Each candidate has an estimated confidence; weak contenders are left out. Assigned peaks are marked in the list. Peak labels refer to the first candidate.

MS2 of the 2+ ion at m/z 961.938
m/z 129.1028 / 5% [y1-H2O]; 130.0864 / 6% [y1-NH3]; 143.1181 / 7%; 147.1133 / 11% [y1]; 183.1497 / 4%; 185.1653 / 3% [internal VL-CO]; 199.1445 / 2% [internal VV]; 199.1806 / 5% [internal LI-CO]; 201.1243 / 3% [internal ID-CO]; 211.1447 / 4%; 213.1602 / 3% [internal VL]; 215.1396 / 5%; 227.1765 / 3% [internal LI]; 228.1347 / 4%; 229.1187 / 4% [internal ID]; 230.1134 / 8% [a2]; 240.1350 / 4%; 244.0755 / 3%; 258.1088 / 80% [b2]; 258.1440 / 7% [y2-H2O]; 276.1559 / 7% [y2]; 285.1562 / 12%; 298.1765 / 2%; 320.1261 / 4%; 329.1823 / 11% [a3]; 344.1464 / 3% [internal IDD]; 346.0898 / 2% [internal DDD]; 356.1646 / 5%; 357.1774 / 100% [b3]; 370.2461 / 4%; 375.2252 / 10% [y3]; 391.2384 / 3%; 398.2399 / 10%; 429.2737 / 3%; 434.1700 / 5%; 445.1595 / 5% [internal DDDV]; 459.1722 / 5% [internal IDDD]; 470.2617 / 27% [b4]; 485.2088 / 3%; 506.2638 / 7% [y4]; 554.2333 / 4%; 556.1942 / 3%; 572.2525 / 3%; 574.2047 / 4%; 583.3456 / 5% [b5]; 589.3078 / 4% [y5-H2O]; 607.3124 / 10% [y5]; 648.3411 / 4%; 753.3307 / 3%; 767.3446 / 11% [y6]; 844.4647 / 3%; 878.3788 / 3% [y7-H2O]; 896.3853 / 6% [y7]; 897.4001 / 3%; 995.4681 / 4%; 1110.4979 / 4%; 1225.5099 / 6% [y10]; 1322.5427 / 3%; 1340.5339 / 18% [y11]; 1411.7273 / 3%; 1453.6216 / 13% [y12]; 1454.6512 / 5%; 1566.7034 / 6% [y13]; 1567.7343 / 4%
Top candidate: (+43.01)-DVVLIDDDVEC(+57.02)TMVEK
Conf.: almost certain
Alternatives: none
PTMs: carbamylation on the N-terminus and carbamidomethylation on C11 | Elemental formula: C79H131N19O32S2 | Protein: Protein kinase C delta type (PRKCD, Q05655) | Precursor neutral mass: 1921.861 Da | Residues the ladder does not order: D1-V2, D7-V9

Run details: Biological source: Homo sapiens. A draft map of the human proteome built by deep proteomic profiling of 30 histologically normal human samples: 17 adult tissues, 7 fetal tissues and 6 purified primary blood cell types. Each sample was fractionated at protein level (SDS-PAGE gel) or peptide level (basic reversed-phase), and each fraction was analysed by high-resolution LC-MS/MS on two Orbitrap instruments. Sample conditions: clinical group: histologically normal; time: adult; material: monocytes; extract: basic reversed-phase peptide fractionation; method: basic reversed-phase fractionation, LTQ Orbitrap Elite; fraction: 14. The digesting enzyme was trypsin. MS2 fragmentation method: HCD.